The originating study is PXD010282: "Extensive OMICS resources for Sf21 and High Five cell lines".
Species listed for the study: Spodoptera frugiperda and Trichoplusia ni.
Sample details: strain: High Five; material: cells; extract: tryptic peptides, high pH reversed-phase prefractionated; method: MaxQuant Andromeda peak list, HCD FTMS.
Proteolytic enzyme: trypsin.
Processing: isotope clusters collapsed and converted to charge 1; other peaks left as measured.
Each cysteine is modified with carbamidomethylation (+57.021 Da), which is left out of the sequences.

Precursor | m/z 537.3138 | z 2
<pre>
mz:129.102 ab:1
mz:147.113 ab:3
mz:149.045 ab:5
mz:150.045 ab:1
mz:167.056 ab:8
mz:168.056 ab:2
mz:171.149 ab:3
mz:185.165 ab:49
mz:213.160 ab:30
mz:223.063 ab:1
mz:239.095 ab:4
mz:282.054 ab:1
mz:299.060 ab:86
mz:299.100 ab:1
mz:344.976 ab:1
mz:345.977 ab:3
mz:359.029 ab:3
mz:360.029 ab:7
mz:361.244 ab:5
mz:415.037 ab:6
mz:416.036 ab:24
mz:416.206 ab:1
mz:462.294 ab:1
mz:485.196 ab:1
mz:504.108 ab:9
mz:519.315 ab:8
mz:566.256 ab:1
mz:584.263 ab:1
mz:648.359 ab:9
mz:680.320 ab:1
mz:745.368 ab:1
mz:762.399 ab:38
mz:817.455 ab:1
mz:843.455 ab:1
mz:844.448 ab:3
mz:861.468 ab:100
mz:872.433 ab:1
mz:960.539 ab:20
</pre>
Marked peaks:
ion	m/z
y1 +K	147.113
y3 +TI	361.244
y4 +T	462.294
y5 +G	519.315
y6 +E	648.359
y7 +N	762.399
y8 +V	861.468
y9 +V	960.539
b2 +IV	213.160
y1-H2O	129.102
y7-NH3	745.368
y8-H2O	843.455
y8-NH3	844.448
a2	185.165
Best hit: IVVNEGTTIK
Match probability: 0.99
Chemical formula: C47H84N12O16 | Mass error: +0.2 ppm | Bonds covered: 8 of 9 | Protein: very-long-chain enoyl-CoA reductase (LOC113496889, A0A7E5VUQ6)